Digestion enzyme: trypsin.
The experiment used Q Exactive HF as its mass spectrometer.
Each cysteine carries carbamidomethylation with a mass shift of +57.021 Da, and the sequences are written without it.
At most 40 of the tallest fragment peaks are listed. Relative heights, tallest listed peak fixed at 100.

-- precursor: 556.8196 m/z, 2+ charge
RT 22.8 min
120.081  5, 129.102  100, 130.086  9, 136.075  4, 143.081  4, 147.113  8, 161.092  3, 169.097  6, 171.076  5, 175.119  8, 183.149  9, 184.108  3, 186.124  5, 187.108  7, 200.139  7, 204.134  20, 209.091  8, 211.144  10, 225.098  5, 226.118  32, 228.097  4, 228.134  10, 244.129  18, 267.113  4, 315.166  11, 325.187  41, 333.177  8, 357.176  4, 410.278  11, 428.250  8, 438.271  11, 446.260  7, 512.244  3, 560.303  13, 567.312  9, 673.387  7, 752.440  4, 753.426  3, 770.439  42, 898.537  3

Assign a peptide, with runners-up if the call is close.
1. VDKPLNIEGK	confident

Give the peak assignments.
y1-18: 129.102
y1-17: 130.086
y1: 147.113
y2-18: 186.124
a2: 187.108
y2: 204.134
y3-18: 315.166
b3-18: 325.187
y3: 333.177
internal NIE: 357.176
y4-18: 428.250
internal PLNI: 438.271
y4: 446.260
y5: 560.303
internal PLNIE: 567.312
y6: 673.387
y7: 770.439
y8: 898.537

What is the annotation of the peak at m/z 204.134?
m/z 204.134 = y2; the last 2 residues (GK), charge 1+.

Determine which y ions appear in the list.
y1, y2, y3, y4, y5, y6, y7 and y8.